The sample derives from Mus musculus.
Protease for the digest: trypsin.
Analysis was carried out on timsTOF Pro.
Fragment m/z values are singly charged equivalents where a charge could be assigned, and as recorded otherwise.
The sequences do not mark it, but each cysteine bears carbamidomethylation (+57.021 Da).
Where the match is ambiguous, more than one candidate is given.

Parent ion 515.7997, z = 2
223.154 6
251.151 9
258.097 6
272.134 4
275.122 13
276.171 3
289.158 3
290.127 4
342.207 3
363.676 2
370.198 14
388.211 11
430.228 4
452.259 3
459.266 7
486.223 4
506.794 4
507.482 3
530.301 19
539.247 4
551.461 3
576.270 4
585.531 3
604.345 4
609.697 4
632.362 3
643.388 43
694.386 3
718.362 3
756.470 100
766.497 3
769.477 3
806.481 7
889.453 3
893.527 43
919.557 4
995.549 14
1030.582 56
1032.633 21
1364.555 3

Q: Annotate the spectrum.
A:
y2	289.158
y4	459.266
y5	530.301
y6	643.388
y7	756.470
y8	893.527
b2	275.122
b3	388.211
b4++	251.151
y2-NH3	272.134
b3-H2O	370.198
p-H2O++	506.794
p	1030.582

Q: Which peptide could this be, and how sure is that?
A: HHLLAAVNR (confidence 99%)

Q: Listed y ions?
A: y2, y4, y5, y6, y7 and y8.

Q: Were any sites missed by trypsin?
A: No missed sites.

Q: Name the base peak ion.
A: m/z 756.470 = y7; the last 7 residues (LLAAVNR), charge 1+.

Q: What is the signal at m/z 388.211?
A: The ion b3 accounts for m/z 388.211: the first 3 residues (HHL), charge 1+.